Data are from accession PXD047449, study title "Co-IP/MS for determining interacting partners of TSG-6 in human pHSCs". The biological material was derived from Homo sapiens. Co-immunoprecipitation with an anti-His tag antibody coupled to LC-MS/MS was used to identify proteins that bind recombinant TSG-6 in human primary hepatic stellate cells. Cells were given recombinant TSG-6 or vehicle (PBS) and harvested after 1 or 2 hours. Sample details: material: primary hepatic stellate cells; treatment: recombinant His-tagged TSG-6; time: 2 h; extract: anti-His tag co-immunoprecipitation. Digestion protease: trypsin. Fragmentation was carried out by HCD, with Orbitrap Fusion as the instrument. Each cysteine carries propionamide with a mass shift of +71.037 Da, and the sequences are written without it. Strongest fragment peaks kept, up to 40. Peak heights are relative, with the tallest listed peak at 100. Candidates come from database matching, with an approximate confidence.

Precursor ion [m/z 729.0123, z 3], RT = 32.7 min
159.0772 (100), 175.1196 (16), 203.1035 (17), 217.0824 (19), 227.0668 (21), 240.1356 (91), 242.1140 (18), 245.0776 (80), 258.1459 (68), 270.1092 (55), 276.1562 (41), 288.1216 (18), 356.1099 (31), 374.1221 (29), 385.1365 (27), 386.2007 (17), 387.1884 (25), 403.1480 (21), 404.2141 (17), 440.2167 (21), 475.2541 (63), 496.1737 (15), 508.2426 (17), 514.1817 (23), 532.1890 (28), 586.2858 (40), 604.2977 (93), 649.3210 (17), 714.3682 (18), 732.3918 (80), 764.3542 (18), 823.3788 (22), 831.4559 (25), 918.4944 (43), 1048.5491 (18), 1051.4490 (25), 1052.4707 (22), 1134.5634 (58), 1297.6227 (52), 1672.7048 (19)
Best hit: GTEDEVEKYSESVKEAQEK (secure, 99%)
Modifications: none; Chemical formula: C91H145N23O39; Intensity explained: 79%; Backbone bonds with an ion: 13 of 18; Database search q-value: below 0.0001; Stretches of unproven order: G1-T2, V6-K8, S10-E11, E18-K19
Fragment matches:
b2 159.0772
internal-SE 217.0824
internal-ED-H2O 227.0668
internal-ED 245.0776
y2-H2O 258.1459
b3-H2O 270.1092
y2 276.1562
b3 288.1216
internal-EDE-H2O 356.1099
internal-EDE 374.1221
b4-H2O 385.1365
y3-H2O 386.2007
y3-NH3 387.1884
b4 403.1480
y3 404.2141
y4 475.2541
internal-EKYS 508.2426
b5-H2O 514.1817
b5 532.1890
y5-H2O 586.2858
y5 604.2977
y11(2+) 649.3210
y6 732.3918
y7 831.4559
y8 918.4944
b9 1051.4490
y10 1134.5634
y11 1297.6227